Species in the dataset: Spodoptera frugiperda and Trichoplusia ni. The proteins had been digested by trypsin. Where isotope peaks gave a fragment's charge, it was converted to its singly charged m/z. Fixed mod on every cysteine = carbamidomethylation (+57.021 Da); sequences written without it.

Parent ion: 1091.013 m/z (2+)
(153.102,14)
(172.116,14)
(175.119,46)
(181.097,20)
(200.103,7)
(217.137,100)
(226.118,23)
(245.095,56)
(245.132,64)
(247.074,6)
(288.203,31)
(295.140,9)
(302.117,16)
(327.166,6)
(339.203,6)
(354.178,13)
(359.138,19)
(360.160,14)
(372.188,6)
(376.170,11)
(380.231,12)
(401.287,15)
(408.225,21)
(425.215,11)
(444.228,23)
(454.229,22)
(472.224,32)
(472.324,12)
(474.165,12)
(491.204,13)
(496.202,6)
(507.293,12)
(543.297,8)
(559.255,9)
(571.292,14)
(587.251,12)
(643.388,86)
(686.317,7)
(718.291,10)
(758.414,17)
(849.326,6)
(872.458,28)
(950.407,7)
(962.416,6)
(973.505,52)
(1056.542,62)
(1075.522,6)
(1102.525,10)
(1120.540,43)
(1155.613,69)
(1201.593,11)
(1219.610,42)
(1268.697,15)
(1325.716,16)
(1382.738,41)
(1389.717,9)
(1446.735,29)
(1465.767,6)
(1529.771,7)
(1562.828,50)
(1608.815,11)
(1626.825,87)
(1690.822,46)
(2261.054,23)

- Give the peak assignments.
  175.119 -> y(1)+, 217.137 -> a(2)+, 245.095 -> int PM[+15.9949], 245.132 -> b(2)+, 247.074 -> int MD, 288.203 -> y(2)+, 302.117 -> int PM[+15.9949]G, 359.138 -> int PM[+15.9949]GG, 360.160 -> int LMD, 376.170 -> b(3)+, 401.287 -> y(3)+, 472.224 -> int PM[+15.9949]GGI, 472.324 -> y(4)+, 491.204 -> b(4)+, 571.292 -> int PM[+15.9949]GGIV, 643.388 -> y(6)+, 758.414 -> y(7)+, 849.326 -> b(8)+, 872.458 -> y(8)+, 962.416 -> b(9)+, 973.505 -> y(9)+, 1056.542 -> y(10)-CH4SO+, 1102.525 -> y(10)-H2O+, 1120.540 -> y(10)+, 1155.613 -> y(11)-CH4SO+, 1201.593 -> y(11)-H2O+, 1219.610 -> y(11)+, 1268.697 -> y(12)-CH4SO+, 1325.716 -> y(13)-CH4SO+, 1382.738 -> y(14)-CH4SO+, 1389.717 -> y(13)+, 1446.735 -> y(14)+, 1529.771 -> y(15)-CH4SO+, 1626.825 -> y(16)-CH4SO+, 1690.822 -> y(16)+

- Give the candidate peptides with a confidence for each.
  MLMDPM[+15.9949]GGIVM[+15.9949]TNDGNAILR, probability 99%